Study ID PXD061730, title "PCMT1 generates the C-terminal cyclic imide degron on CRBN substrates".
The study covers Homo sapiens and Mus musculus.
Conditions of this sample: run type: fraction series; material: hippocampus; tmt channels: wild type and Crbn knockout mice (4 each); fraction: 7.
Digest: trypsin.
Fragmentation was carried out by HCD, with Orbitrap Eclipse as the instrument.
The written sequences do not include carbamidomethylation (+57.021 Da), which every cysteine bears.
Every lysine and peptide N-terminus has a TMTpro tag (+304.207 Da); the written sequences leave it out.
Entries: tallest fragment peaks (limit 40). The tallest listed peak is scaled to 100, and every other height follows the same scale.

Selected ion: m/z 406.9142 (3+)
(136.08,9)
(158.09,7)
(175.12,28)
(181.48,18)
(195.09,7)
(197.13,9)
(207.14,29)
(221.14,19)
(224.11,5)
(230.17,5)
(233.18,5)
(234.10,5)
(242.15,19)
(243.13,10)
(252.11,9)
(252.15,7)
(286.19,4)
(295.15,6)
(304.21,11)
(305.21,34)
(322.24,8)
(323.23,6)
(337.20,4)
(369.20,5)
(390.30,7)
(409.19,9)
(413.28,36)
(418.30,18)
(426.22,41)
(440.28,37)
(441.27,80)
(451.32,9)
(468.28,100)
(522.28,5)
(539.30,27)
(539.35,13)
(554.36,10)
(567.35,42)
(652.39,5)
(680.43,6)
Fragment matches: [(175.12, "y1+"), (369.20, "y3+"), (426.22, "y4+"), (539.30, "y5+"), (652.39, "y6+"), (468.28, "b1+"), (567.35, "b2+"), (680.43, "b3+"), (158.09, "y1-NH3+"), (295.15, "y2-NH3+"), (409.19, "y4-NH3+"), (522.28, "y5-NH3+"), (440.28, "a1+"), (539.35, "a2+"), (195.09, "int GH"), (252.11, "int GGH"), (136.08, "immonium Y"), (305.21, "tag ion")]
Top candidate: YVILGGHR (99%)
Formula: C50[13C]7H92N14[15N]2O13; Precursor error: +0.2 ppm; Share of listed intensity explained: 55%; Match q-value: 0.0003; Observed mass: 1217.721 Da